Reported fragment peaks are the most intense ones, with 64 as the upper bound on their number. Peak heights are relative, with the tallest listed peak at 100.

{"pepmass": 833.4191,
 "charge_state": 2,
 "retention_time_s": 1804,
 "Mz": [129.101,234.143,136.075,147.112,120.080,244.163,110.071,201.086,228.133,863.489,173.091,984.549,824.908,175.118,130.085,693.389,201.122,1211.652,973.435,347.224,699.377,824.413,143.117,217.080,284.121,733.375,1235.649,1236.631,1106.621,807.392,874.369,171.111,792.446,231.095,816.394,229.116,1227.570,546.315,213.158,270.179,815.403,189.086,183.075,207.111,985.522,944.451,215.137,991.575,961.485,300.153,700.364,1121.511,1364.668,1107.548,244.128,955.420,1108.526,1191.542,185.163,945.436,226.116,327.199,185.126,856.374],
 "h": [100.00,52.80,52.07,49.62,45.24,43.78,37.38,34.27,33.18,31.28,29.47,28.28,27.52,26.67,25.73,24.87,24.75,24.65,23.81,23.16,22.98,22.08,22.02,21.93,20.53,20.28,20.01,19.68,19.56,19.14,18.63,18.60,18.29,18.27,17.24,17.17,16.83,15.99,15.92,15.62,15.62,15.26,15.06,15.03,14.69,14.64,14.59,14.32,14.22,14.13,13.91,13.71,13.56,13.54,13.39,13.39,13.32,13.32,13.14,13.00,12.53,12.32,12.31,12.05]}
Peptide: EATEEDKAVFAQLSK
Conf.: 99%
PTMs: none
Formula: C72H116N18O27
Theoretical neutral mass: 1664.8257 Da
Error: -1.2 ppm
Share of listed intensity explained: 56%
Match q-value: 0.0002
Precursor neutral mass: 1664.824 Da
Annotated peaks: 120.080 Imm-F, 129.101 y1-18, 130.085 y1-17, 143.117 internal AV-28, 147.112 y1, 171.111 internal AV, 173.091 a2, 183.075 b2-18, 201.086 b2, 201.122 internal LS, 231.095 internal TE, 234.143 y2, 244.128 internal DK, 284.121 b3-18, 347.224 y3, 546.315 y5, 693.389 y6, 733.375 y13^2, 792.446 y7, 824.413 precursor-18^2, 824.908 precursor-17^2, 856.374 b8-18, 863.489 y8, 874.369 b8, 945.436 a9, 955.420 b9-18, 973.435 b9, 991.575 y9, 1106.621 y10, 1191.542 b11, 1235.649 y11, 1364.668 y12

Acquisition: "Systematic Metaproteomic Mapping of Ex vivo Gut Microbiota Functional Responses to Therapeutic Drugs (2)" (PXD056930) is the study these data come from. Digest: trypsin. Spectra were acquired by HCD fragmentation; the instrument was Orbitrap Exploris 480.